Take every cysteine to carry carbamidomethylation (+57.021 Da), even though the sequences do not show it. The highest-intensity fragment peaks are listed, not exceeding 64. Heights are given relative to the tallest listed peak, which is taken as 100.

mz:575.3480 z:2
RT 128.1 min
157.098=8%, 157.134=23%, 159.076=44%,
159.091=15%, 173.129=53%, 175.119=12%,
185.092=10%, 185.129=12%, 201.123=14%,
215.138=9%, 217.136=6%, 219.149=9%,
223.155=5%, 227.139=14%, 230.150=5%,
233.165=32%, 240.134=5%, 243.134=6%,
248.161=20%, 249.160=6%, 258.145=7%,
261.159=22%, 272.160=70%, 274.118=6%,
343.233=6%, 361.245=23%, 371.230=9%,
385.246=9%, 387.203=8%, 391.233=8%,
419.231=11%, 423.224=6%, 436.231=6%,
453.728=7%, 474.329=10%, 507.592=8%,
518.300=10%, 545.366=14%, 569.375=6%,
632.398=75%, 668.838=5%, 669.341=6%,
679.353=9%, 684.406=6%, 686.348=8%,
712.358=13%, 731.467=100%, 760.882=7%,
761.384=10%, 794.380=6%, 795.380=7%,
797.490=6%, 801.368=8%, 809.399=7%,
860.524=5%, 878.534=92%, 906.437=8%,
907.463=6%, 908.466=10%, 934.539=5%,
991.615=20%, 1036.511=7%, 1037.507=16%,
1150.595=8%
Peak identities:
y2 +TK 248.161
y3 +L 361.245
y4 +L 474.329
y5 +A 545.366
y6 +S 632.398
y7 +V 731.467
y8 +F 878.534
y9 +L 991.615
b2 +SA 159.076
b3 +L 272.160
b4 +F 419.231
b5 +V 518.300
y2-H2O 230.150
y3-H2O 343.233
y8-H2O 860.524
a4 391.233
int(AL-CO) 157.134
int(AL) 185.129
int(LT) 215.138
int(LF-CO) 233.165
int(VSA-H2O) 240.134
int(VSA) 258.145
int(LF) 261.159
int(VSAL) 371.230
int(SALL) 385.246
ID: SALFVSALLTK
How sure: 0.99
Mods: none | Intensity explained: 64% | Backbone bonds with an ion: 8 of 10 | From protein: Homoserine kinase (thrB, O67332) | Organism: Aquifex aeolicus | Residues whose order the peaks leave open: S1-A2, T10-K11
Likely interfering peptide: SIPSWLELDKDNFR [z=3] - y1 175.119, b2 201.123, y3 436.231, y5 679.353, y6 794.380, y7 907.463, y8 1036.511

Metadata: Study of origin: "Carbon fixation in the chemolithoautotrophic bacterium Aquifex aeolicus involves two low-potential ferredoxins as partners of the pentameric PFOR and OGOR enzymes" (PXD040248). The sample material stems from Aquifex aeolicus. Sample details: strain: VF5; material: cells; medium: SME mineral medium with thiosulfate under H2/CO2; time: late exponential phase; extract: total protein extract (5% SDS), S-Trap digestion. Proteolysis was carried out with trypsin. MS instrument: Q Exactive | fragmentation: HCD.